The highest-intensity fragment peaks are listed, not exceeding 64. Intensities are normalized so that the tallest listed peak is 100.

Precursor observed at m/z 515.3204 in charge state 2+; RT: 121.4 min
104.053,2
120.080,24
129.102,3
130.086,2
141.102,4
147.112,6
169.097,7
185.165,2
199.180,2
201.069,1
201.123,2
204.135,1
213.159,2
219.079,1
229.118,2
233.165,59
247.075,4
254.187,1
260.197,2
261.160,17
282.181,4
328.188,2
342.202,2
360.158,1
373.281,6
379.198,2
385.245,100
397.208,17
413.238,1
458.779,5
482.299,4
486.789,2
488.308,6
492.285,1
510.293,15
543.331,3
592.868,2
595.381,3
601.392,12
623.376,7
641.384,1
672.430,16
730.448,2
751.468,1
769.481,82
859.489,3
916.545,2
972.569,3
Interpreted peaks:
147.11  y1 +K
260.20  y2 +L
373.28  y3 +I
488.31  y4 +D
601.39  y5 +I
672.43  y6 +A
769.48  y7 +P
385.25  y7++
916.55  y8 +F
458.78  y8++
261.16  b2 +IF
129.10  y1-H2O
130.09  y1-NH3
751.47  y7-H2O
233.17  a2
141.10  internal PA-CO
169.10  internal PA
201.12  internal ID-CO
229.12  internal ID
282.18  internal PAI
342.20  internal IDI
397.21  internal PAID
413.24  internal AIDI
510.29  internal PAIDI
623.38  internal PAIDIL
120.08  imm(F)
Best hit: IFPAIDILK
Conf.: 99%
Competing matches: nothing close
Molecular formula: C51H84N10O12; Theoretical neutral mass: 1028.6270 Da; Precursor mass error: -0.7 ppm; Intensity explained: 90%; Bond coverage: 8 of 8; Order taken from the database: none
Likely interfering peptide: MDIVLLEDVKALGK (3+, m/z 515.30): y2 204.14, b2 247.08, b3 360.16, y7 730.45, y8 859.49, y9 972.57

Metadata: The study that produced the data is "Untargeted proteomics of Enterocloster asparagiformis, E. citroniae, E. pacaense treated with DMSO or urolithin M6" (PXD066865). Experimental condition: material: cell lysate; treatment: vehicle (DMSO); time: 4 h. Cleavage enzyme: trypsin. The spectra were recorded on Orbitrap Fusion.